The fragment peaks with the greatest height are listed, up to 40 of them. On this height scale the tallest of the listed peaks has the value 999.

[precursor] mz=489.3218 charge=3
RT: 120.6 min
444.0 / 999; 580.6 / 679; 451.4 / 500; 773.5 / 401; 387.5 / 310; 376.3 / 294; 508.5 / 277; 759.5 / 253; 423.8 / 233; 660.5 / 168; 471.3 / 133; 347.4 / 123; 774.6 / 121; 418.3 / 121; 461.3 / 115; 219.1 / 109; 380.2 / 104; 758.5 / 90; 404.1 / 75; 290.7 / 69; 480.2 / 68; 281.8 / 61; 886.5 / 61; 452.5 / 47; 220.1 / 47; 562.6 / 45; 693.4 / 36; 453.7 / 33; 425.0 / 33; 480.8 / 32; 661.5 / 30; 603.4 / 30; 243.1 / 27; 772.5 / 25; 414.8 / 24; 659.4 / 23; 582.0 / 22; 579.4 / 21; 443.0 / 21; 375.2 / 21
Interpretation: [TMTpro]-IIEIIEK[TMTpro] [very weak, 35%]; alternatively [TMTpro]-LIELLEK[TMTpro] [very weak, 35%]; alternatively [TMTpro]-LLELLEK[TMTpro] [very weak, 20%]
The sequence fits with Ile and with Leu.
Neutral mass: 1464.944 Da
Peak labels, assuming the first: y(2)^2 290.7, y(3)^2 347.4, b(4)^2 387.5, y(4)^2 404.1, b(1) 418.3, b(5)^2 444.0, y(1) 451.4, y(1) iso1 452.5, b(6)^2 508.5, y(2) 580.6, b(3) 660.5, b(3) iso1 661.5, y(3) 693.4, b(4) 773.5, b(4) iso1 774.6, b(5) 886.5

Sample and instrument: The biological material was derived from Mus musculus. The digestion used trypsin. Acquisition details: instrument Orbitrap Eclipse, fragmentation CID. Fragment m/z values are accurate only to about 0.5.